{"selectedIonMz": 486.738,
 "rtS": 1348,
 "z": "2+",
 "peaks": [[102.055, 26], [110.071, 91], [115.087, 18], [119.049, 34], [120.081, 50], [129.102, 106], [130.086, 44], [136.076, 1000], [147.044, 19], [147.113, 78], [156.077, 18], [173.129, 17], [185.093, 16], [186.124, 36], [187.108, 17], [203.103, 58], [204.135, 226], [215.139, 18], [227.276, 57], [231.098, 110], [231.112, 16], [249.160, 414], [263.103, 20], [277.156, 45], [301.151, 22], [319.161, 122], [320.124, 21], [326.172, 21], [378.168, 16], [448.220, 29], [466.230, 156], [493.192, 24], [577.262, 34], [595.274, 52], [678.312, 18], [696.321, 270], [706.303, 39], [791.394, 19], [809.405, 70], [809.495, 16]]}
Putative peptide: YLTEFDGK (99%)
Modifications: none | Chemical formula: C45H65N9O15 | Share of listed intensity explained: 90% | Bonds covered: 7 of 7 | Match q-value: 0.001 | Precursor neutral mass: 971.461 Da | Cleavage: one end was not made by the enzyme
Peaks accounted for: E immonium = 102.06, F immonium = 120.08, y1-H2O = 129.10, y1-NH3 = 130.09, Y immonium = 136.08, y1 = 147.11, y2-H2O = 186.12, y2-NH3 = 187.11, internal TE-CO = 203.10, y2 = 204.14, internal LT = 215.14, internal TE = 231.10, a2 = 249.16, internal FD = 263.10, b2 = 277.16, y3-H2O = 301.15, y3 = 319.16, internal FDG = 320.12, internal TEF = 378.17, y4-H2O = 448.22, y4 = 466.23, internal TEFD = 493.19, y5-H2O = 577.26, y5 = 595.27, y6-H2O = 678.31, y6 = 696.32, y7-H2O = 791.39, y7 = 809.41

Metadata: The digestion used trypsin. Fragmented by HCD.